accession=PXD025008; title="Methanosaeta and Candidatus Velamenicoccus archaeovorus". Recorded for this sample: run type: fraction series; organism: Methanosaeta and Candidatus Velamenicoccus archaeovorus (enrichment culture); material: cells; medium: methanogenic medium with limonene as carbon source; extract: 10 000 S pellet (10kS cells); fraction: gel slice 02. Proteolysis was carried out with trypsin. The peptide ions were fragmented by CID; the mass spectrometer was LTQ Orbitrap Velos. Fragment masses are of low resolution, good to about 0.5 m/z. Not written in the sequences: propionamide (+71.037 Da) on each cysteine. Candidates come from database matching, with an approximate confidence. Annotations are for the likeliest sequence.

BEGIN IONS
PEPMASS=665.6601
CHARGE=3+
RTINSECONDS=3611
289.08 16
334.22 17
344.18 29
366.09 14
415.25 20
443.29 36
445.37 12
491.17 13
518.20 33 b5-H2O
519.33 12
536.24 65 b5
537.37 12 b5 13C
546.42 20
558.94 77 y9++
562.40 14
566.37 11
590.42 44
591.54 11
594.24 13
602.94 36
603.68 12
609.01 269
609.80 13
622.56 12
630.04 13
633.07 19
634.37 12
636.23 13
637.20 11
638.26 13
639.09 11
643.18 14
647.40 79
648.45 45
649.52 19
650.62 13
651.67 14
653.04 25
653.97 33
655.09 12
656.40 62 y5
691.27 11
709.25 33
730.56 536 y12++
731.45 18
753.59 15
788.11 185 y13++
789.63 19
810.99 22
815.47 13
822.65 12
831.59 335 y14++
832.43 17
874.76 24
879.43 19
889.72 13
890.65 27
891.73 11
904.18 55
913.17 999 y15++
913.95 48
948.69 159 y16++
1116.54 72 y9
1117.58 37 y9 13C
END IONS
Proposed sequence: VAYSDPFVPSFEHMQLK
How sure: 99%
Alternative assignments: none close
Modifications: none
Mass error: -1.2 ppm
Matched intensity: 66%
Cleavages seen: 7 of 16
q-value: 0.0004
Observed mass: 1993.958 Da
Residues whose order the peaks leave open: P6-V8, P9-E12, H13-K17